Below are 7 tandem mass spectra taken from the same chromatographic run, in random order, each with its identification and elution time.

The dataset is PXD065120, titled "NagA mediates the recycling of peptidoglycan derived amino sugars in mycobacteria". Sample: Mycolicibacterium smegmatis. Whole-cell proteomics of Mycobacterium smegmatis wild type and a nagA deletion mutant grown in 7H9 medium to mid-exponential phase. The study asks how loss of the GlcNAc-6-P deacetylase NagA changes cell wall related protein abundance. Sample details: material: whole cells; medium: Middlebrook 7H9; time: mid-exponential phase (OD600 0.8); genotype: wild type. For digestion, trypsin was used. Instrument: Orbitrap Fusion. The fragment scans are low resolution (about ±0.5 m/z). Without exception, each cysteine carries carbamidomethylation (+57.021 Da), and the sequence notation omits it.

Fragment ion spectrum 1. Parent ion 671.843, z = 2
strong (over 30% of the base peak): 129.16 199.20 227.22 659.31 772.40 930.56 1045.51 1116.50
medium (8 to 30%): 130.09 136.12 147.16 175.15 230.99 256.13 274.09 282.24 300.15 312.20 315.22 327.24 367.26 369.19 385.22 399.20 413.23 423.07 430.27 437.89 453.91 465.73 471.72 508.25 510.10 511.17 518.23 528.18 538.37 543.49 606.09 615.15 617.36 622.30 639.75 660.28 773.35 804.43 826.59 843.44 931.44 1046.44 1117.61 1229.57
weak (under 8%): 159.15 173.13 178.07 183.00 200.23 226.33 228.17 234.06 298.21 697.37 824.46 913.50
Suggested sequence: LLADSAIMESHR
Confidence: 0.99
Alternative assignments: none close
Labelled peaks: a_2 199.20, y_10 1116.50, y_5 659.31, b_2 227.22, y_8 930.56, y_6 772.40, y_9 1045.51, y_10 M+1 1117.61, y_7 843.44, y_1 175.15, b_4 413.23, y_3 399.20, y_9 M+1 1046.44, a_4 385.22, y_5 M+1 660.28, y_11 1229.57, y_8 M+1 931.44, y_8^2+ 465.73, y_6 M+1 773.35, y_4 528.18, y_2 312.20, b_3 298.21, y_8-NH3 913.50
RT (min): 38.5

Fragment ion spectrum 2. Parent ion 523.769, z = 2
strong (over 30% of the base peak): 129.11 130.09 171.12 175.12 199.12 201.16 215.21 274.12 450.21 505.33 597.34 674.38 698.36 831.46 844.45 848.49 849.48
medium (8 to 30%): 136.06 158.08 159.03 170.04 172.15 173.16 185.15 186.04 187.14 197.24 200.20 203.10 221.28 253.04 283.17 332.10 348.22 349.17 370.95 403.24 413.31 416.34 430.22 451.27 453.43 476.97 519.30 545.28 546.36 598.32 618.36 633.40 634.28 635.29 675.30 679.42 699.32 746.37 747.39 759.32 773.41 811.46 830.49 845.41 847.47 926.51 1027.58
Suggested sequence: MAAVEDALAR
Confidence: 0.99
Alternative assignments: none close
Labelled peaks: y_1 or a_2 175.12, y_6 674.38, b_3 274.12, y_8 844.45, b_2-H2O 185.15, b_2 203.10, y_4 430.22, y_5 545.28, y_7 773.41, y_1-NH3 158.08, y_8 M+1 845.41
RT (min): 40.4

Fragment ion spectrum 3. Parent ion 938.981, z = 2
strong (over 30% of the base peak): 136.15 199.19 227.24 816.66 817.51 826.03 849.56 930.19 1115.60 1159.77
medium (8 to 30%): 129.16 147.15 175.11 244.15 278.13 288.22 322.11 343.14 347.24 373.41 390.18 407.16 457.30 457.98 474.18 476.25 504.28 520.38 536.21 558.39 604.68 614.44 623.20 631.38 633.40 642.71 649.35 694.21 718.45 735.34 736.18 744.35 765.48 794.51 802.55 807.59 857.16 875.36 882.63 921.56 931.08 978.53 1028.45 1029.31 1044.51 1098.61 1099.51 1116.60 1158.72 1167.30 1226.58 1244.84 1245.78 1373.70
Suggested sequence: LIYNEEHEAFRQTVK
Confidence: 0.99
Alternative assignments: none close
Labelled peaks: y_13^2+ 826.03, a_2 199.19, precursor-H2O^2+ 930.19, b_13^2+ 816.66, y_9 1115.60, b_2 227.24, imm Y 136.15, y_7 849.56, b_6-H2O 744.35, y_8 978.53, y_5 631.38, y_1-H2O 129.16, y_14^2+ 882.63, y_9 M+1 1116.60, b_3 390.18, y_9^2+ 558.39, b_8 1028.45, b_9 1099.51, b_8 M+1 1029.31, y_11 1373.70, b_5 633.40, y_1 147.15, a_4 476.25, b_4 504.28, y_4-H2O 457.30, y_3 347.24, y_9-NH3 1098.61
RT (min): 32.3

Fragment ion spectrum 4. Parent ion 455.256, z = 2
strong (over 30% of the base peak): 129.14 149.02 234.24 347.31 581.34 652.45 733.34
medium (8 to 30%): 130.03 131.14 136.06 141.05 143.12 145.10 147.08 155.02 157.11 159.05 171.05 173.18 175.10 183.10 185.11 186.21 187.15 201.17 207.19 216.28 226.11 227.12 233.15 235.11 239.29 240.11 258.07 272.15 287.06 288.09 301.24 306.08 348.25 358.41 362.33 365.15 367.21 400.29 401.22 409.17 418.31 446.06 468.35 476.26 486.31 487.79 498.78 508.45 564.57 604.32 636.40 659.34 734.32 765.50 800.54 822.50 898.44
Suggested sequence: SGIAYALSK
Confidence: 0.99
Alternative assignments: none close
Labelled peaks: y_6 652.45, y_1-H2O 129.14, y_2 234.24, y_5 581.34, y_3 347.31, y_4-H2O 400.29, y_4 418.31, b_2 145.10, imm Y 136.06, b_3 258.07, y_1 147.08, y_8 822.50, y_7 765.50
RT (min): 36.7

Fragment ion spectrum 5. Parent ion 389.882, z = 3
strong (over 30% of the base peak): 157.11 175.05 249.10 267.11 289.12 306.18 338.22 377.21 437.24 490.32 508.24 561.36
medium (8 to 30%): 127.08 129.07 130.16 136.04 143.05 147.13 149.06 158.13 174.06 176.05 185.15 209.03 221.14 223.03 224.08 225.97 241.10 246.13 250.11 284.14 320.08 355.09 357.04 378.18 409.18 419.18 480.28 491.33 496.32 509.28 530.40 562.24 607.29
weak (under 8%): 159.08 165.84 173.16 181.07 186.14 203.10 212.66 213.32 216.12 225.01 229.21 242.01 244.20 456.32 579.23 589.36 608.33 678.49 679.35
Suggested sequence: EHAVAVALAMR
Confidence: 0.99
Alternative assignments: none close
Labelled peaks: y_3 377.21, y_1 175.05, b_3 338.22, y_4 490.32, b_5 508.24, b_2 267.11, y_5 561.36, y_2 306.18, y_1-H2O 157.11, b_4 437.24, b_2-H2O 249.10, y_2-NH3 289.12, y_4 M+1 491.33, y_5 M+1 562.24, b_4-H2O 419.18, y_3 M+1 378.18, b_5 M+1 509.28, b_6 607.29, b_6 M+1 608.33, b_7 678.49, b_6-H2O 589.36
RT (min): 37.2

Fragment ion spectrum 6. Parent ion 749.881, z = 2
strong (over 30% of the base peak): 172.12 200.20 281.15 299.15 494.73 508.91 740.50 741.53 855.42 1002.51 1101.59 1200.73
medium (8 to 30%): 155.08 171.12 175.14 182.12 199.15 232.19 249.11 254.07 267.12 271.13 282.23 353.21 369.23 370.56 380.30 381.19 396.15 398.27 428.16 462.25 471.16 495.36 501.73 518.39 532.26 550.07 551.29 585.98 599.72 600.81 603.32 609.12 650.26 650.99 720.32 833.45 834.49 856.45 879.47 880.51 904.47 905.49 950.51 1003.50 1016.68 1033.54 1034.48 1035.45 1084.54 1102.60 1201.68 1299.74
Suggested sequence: QAVVVFDHAYHGR
Confidence: 0.99
Alternative assignments: none close
Labelled peaks: y_6 740.50, y_8 1002.51, b_3 299.15, y_9 1101.59, b_2 200.20, y_6 M+1 741.53, y_10 1200.73, y_7 855.42, b_3-H2O 281.15, a_2 172.12, y_3 369.23, y_9^2+ 551.29, y_1 175.14, b_4-NH3 381.19, y_5 603.32, y_4 532.26, y_10 M+1 1201.68, y_9 M+1 1102.60, b_2-H2O 182.12, y_2 232.19, y_8^2+ 501.73, y_8 M+1 1003.50, b_4-H2O 380.30, b_4 398.27, y_11 1299.74, b_8-NH3 879.47, y_9-NH3 1084.54, y_7 M+1 856.45, y_7^2+ 428.16, b_9-NH3 950.51, a_3 271.13
RT (min): 30.7

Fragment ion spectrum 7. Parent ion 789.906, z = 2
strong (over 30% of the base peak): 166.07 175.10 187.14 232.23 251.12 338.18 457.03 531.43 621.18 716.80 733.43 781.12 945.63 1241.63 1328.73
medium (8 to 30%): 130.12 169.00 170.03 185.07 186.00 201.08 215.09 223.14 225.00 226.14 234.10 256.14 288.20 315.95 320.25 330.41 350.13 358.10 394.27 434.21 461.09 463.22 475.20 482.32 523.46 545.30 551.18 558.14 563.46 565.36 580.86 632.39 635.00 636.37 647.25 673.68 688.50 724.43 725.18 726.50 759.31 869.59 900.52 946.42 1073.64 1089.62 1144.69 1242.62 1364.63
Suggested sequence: IHSPAQPDATAMAIR
Confidence: 0.99
Alternative assignments: none close
Labelled peaks: y_12 1241.63, b_2 251.12, b_3 338.18, y_9 945.63, y_7 733.43, y_13 1328.73, y_1 175.10, precursor-H2O^2+ 781.12, y_12^2+ 621.18, y_12 M+1 1242.62, a_2 223.14, b_11^2+ 545.30, y_10 1073.64, b_11 1089.62, b_3-H2O 320.25, b_9-NH3 900.52, y_2 288.20, y_11 1144.69
RT (min): 36.0